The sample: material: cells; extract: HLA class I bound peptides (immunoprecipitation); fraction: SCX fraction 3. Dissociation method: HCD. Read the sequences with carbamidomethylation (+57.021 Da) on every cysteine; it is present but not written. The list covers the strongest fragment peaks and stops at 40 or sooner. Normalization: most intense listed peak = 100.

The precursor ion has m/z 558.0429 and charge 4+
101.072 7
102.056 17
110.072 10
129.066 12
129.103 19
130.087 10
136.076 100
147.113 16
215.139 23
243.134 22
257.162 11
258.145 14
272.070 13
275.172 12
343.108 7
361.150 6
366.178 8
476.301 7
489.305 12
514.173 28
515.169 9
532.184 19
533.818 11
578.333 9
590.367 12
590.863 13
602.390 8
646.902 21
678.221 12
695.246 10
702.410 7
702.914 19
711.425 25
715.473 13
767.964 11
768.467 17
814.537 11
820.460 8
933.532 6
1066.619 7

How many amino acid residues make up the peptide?
The peptide has 19 residues.

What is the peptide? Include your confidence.
ECANGYLELLDHVLLTLQK
Confidence: near certain

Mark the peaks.
* 101.072 = immonium Q
* 102.056 = a1
* 110.072 = immonium H
* 129.103 = y1-H2O
* 130.087 = y1-NH3
* 136.076 = immonium Y
* 147.113 = y1
* 215.139 = internal LT
* 243.134 = internal LE
* 257.162 = y2-H2O
* 258.145 = y2-NH3
* 272.070 = b2-H2O
* 275.172 = y2
* 343.108 = b3-H2O
* 366.178 = internal LDH
* 476.301 = y8(2+)
* 489.305 = y4
* 514.173 = b5-H2O
* 532.184 = b5
* 533.818 = y9(2+)
* 590.367 = y10(2+)
* 602.390 = y5
* 646.902 = y11(2+)
* 678.221 = b6-NH3
* 695.246 = b6
* 702.410 = y12-H2O(2+)
* 702.914 = y12-NH3(2+)
* 711.425 = y12(2+)
* 715.473 = y6
* 767.964 = y13(2+)
* 768.467 = y13(2+) 13C
* 814.537 = y7
* 1066.619 = y9

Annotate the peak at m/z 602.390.
m/z 602.390 is identified as y5, representing the last 5 residues (LTLQK), charge 1+.